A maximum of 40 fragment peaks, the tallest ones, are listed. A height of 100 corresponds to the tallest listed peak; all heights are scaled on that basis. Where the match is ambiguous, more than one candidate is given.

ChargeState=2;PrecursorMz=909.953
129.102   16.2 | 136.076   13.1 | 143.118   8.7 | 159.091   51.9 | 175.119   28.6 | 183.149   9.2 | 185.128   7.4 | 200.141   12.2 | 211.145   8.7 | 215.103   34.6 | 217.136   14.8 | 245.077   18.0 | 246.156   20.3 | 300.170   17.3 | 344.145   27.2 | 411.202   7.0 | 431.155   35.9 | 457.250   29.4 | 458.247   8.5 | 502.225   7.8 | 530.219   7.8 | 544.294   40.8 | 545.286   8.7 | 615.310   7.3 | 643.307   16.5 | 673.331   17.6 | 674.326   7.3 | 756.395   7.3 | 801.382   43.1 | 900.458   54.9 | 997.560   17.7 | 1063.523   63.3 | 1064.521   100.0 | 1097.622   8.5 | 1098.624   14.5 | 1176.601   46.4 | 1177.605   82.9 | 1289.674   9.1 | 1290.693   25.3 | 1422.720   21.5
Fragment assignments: 175.12 is y(1) +R; 246.16 is y(2) +A; 457.25 is y(4) +PN; 544.29 is y(5) +S; 673.33 is y(6) +E; 801.38 is y(7) +Q; 900.46 is y(8) +V; 1063.52 is y(9) +Y; 1176.60 is y(10) +L; 1289.67 is y(11) +L; 215.10 is b(2) +VD; 344.15 is b(3) +E; 530.22 is b(4) +W; 643.31 is b(5) +L; 756.40 is b(6) +L; 615.31 is a(5); 245.08 is internal DE; 300.17 is internal WL; 431.16 is internal DEW; 136.08 is imm Y; 159.09 is imm W
Ranking:
* VDEWLLYVQESPNAR (confidence 0.99)
PTMs: none; Calculated mass: 1817.8948 Da; Share of listed intensity explained: 60%; Bonds covered: 12 of 14; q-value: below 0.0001; Precursor neutral mass: 1817.891 Da

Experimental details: This one is from Microbacterium sp. Recorded for this sample: strain: HG3. The protease here was trypsin. The measurements were made on Q Exactive HF.